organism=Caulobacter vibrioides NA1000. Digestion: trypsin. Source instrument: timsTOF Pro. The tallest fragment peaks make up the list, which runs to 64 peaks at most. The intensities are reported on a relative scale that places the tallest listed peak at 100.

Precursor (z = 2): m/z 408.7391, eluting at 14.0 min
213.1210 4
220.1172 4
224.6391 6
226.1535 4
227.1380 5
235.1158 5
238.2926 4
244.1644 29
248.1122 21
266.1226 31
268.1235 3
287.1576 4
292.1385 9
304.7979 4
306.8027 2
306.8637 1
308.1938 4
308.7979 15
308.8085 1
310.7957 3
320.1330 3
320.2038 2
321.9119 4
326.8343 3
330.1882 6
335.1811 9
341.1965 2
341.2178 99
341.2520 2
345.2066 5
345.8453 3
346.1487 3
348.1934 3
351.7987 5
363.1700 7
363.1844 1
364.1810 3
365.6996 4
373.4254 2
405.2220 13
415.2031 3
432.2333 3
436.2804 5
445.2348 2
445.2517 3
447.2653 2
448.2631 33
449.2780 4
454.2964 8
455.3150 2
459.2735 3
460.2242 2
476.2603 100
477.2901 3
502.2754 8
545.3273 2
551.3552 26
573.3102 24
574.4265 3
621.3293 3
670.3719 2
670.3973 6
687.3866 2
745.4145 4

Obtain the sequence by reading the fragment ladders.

Precursor (2+) at m/z 408.7391: neutral mass 815.464 Da.

y ions read from the C-terminal end; the starting point is water plus a proton (19.018):
y2 244.1644: +225.1466 = a gap that may be K + P (this step gives no order)
y3 341.2178: +97.0534 = P
y4 454.2964: +113.0786 = L/I
y5 551.3552: +97.0588 = P
Remaining mass between the last y ion and MH+: 265.12 = a gap that may be H + Q (this step gives no order)

b series, read from the N-terminus, starting from a proton (1.007):
b? 266.1226: +265.1153 = a gap that may be H + Q (this step gives no order)
b? 363.1844: +97.0618 = P
b? 476.2603: +113.0759 = L/I
b? 573.3102: +97.0499 = P
b? 670.3719: +97.0617 = P
(MH+ - H2O) less the final b ion: 128.09 = K

So far the sequence reads (265.1153 Da)PLPPK, with masses in place of the unread parts. Mass does not tell L from I, so L stands for either.

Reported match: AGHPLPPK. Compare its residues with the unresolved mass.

- AGH: calculated 265.117, observed 265.1153
Whole peptide: calculated 815.465 Da, measured 815.464.

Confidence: 95%
Interpreted peaks:
- y2-H2O, 226.15
- y2-NH3, 227.14
- internal HP, 235.12
- y2, 244.16
- b3-H2O, 248.11
- b3, 266.12
- b6(2+), 287.16
- internal GHP, 292.14
- internal PLP, 308.19
- a4, 335.18
- y3, 341.22
- b4, 363.18
- internal GHPL, 405.22
- internal HPLP, 445.25
- a5, 448.26
- y4, 454.30
- b5, 476.26
- y5, 551.36
- b6, 573.31
- b7, 670.37